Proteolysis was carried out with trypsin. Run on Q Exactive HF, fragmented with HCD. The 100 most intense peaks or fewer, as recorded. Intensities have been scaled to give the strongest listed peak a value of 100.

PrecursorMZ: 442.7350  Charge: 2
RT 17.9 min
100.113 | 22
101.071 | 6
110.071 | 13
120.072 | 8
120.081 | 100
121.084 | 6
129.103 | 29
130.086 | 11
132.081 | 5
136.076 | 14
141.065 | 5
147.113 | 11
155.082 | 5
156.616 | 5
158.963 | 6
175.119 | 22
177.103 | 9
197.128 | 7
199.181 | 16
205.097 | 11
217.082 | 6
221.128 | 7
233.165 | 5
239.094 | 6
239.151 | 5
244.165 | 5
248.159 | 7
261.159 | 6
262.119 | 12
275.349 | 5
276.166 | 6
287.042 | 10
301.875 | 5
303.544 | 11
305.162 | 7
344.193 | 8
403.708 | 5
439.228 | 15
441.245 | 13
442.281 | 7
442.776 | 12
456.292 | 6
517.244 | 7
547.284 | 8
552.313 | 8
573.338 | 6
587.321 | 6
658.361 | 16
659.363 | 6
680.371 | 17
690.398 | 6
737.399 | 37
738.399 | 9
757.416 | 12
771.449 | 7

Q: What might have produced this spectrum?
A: FGGALYTR [0.99]

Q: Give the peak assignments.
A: 175.12 y1 | 276.17 y2 | 439.23 y3 | 552.31 y4 | 680.37 y6 | 737.40 y7 | 205.10 b2 | 262.12 b3 | 177.10 a2 | 120.08 imm F | 136.08 imm Y | 121.08 imm F iso1 | 738.40 y7 iso1

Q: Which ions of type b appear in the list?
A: b2 and b3.

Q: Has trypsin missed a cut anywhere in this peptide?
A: Zero missed sites.

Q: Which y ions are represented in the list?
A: y1, y2, y3, y4, y6 and y7.

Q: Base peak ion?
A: Peak m/z 120.081 -> imm F: the immonium ion of phenylalanine.